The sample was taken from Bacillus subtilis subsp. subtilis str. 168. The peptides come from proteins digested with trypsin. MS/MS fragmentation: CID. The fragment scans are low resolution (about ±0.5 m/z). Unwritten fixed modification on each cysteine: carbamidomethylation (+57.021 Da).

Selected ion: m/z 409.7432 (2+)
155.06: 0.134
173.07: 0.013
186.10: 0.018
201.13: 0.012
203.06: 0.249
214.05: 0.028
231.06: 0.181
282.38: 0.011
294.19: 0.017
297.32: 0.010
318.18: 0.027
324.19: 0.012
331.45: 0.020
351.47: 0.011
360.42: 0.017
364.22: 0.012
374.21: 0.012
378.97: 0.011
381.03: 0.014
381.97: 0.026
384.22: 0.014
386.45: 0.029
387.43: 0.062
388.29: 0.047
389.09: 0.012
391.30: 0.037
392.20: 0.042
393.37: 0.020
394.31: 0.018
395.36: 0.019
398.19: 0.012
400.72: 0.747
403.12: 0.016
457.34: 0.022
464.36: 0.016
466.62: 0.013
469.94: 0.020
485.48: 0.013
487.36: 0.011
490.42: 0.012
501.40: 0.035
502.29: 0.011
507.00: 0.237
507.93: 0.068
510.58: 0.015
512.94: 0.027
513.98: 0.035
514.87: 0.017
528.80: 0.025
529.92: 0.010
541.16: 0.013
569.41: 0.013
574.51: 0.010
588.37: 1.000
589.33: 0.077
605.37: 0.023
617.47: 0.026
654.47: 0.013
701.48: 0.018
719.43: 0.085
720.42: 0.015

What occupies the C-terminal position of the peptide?
Lysine (K).

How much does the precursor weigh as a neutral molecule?
From (m/z − 1.00728) × 2 we get 817.472 Da.

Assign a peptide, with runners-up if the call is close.
VMSLGIAK
Reliability: firm
Other contenders: none

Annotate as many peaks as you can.
203.06 a2; 231.06 b2; 318.18 b3; 400.72 precursor-H2O++; 501.40 y5; 502.29 y5 isotope; 588.37 y6; 589.33 y6 isotope; 719.43 y7; 720.42 y7 isotope

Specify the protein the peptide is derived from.
Phosphocarrier protein HPr (ptsH, P08877), residues 50 to 57.

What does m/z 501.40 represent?
The ion at m/z 501.40 is y5, corresponding to the last 5 residues (LGIAK), charge 1+.